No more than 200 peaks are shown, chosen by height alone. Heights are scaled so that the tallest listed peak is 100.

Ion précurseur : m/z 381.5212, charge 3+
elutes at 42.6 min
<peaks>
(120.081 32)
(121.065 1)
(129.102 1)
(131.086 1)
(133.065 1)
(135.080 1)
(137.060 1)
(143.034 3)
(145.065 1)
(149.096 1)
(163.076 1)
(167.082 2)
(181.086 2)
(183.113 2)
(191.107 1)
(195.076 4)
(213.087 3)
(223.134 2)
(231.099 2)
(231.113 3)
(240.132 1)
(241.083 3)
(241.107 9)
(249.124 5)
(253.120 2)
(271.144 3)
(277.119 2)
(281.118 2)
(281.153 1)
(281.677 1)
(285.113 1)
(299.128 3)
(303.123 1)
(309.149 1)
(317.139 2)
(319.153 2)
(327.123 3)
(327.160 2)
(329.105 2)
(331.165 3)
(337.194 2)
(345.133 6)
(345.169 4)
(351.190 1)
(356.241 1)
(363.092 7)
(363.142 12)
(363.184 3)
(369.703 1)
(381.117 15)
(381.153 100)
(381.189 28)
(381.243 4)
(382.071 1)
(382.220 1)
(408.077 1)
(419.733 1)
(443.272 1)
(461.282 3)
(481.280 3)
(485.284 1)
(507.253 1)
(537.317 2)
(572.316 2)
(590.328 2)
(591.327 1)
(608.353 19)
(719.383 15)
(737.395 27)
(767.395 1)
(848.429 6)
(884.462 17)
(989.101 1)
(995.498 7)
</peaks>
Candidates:
  EEFEARKSF: 0.99
Modifications: none
Precursor error: +1.2 ppm
Intensity explained: 33%
Cleavages seen: 7 of 8
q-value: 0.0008
Source protein: Ras GTPase-activating-like protein IQGAP2 (IQGAP2, Q13576)
Position in protein: 678-686
Organism: Homo sapiens
Neutral mass: 1141.542 Da
Residues the ladder does not order: S8-F9
Fragment annotation: Imm-F 120.081, y6 737.395, y5 608.353, y7 884.462, y6-H2O 719.383, y8-H2O 995.498, int(EF-CO) 249.124, b2-H2O 241.083, y2 253.120, y4 537.317, int(EF) 277.119, a2 231.099, int(ARK) 356.241, y3²⁺ 191.107, int(EARK) 485.284, int(ARKS) 443.272, y8²⁺ 507.253

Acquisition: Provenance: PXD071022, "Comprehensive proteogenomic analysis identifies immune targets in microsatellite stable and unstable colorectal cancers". The sample analysed here came from Homo sapiens. Recorded for this sample: material: primary tumor tissue (rectum); clinical group: rectum adenocarcinoma; extract: HLA class I peptides (W6/32 immunoprecipitation). Measurement was carried out with no protease digestion. The measurements were made on Orbitrap Ascend.